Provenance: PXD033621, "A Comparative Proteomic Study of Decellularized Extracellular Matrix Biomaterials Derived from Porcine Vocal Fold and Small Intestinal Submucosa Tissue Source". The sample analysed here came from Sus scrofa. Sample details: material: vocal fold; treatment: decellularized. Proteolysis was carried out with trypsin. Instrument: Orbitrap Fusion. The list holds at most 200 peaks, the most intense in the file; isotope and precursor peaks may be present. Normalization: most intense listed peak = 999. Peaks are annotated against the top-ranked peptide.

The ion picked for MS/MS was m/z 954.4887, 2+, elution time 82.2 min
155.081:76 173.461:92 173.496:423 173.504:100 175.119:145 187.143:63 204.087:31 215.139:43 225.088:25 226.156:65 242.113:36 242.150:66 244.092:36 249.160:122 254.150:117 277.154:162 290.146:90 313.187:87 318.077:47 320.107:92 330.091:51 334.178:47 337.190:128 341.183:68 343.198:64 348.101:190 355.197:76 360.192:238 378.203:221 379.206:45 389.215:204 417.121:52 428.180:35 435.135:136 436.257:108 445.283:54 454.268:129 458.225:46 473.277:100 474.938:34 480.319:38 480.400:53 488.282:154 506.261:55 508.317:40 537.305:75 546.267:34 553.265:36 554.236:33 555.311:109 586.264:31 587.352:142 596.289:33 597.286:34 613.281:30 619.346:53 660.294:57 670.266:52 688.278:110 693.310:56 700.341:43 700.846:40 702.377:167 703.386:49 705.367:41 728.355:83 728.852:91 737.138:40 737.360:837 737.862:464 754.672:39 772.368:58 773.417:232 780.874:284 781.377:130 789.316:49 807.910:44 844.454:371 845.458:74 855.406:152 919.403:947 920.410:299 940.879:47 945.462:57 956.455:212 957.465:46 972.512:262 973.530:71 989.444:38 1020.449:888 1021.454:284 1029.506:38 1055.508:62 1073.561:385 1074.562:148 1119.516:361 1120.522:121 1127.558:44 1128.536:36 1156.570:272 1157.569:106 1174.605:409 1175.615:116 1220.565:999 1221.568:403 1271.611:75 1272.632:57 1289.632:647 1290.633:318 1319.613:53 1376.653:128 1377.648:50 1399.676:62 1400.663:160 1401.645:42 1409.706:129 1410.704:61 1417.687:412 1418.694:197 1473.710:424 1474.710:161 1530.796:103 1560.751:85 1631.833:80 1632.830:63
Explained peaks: 175.119: y1, 290.146: y2, 389.215: y3, 488.282: y4, 587.352: y5, 702.377: y6, 773.417: y7, 844.454: y8, 972.512: y9, 1073.561: y10, 1174.605: y11, 1289.632: y12, 1417.687: y13, 1631.833: y15, 277.154: b2, 378.203: b3, 619.346: b5, 1399.676: y13-H2O, 1400.663: y13-NH3, 700.341: y13-H2O++, 807.910: y15-NH3++, 360.192: b3-H2O, 473.277: b4-H2O, 249.160: a2, 343.198: internal TLQ, 458.225: internal TLQD, 506.261: internal YTLQ, 379.206: b3 13C, 700.846: y13-H2O++ 13C, 703.386: y6 13C, 845.458: y8 13C, 1074.562: y10 13C, 1175.615: y11 13C, 1290.633: y12 13C, 1418.694: y13 13C, 1632.830: y15 13C
Potential peptides: {"LYTLQDTTQAADVVVDR": "firm"}
PTMs: none | Elemental formula: C82H134N22O30 | Calculated monoisotopic mass: 1906.9636 Da | Error: -0.4 ppm | Intensity explained: 33% | Backbone bonds with an ion: 15 of 16 | Neutral mass: 1906.963 Da | Order taken from the database: L1-Y2
Looks chimeric with: C[Carboxymethyl]WSPGVTVTPEM[Oxidation]C[Carboxymethyl]PIR, 2+, precursor 954.42. Ions: 348.101: b2, 435.135: b3, 546.267: y4, 688.278: b6, 693.310: y5, 919.403: y7, 989.444: b9, 1020.449: y8, 1119.516: y9, 1220.565: y10, 1376.653: y12, 1473.710: y13